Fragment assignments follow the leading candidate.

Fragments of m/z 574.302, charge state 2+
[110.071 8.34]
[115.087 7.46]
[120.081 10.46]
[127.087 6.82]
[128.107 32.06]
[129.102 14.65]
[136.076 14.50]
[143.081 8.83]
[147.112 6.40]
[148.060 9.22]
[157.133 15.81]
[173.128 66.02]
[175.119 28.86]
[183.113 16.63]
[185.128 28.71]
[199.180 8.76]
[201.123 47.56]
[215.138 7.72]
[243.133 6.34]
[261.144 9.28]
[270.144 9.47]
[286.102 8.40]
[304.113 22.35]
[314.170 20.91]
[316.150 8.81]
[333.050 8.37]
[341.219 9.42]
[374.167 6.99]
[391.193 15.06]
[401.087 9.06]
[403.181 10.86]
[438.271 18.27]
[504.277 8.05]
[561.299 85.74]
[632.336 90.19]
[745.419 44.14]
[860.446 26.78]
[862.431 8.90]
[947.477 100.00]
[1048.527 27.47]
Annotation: 157.133 [int. LA-CO], 173.128 [a2], 175.119 [y1], 183.113 [b2-H2O], 185.128 [int. LA], 201.123 [b2], 270.144 [b3-H2O], 286.102 [int. TSD-H2O], 304.113 [int. TSD], 316.150 [int. SDL], 374.167 [y3-NH3], 391.193 [y3], 403.181 [b4], 504.277 [y4], 561.299 [y5], 632.336 [y6], 745.419 [y7], 860.446 [y8], 947.477 [y9], 1048.527 [y10]
Likeliest peptide: VTSDLAGLSER
How sure: 99%
Mods: none
Calculated monoisotopic mass: 1146.5881 Da
Matched intensity: 75%
Cleavages seen: 9 of 10
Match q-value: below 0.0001
Measured neutral mass: 1146.589 Da
Residues the ladder does not order: S9-E10

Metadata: organism=Drosophila melanogaster. The protein sample was treated with trypsin for digestion. MS instrument: Q Exactive | fragmentation: HCD.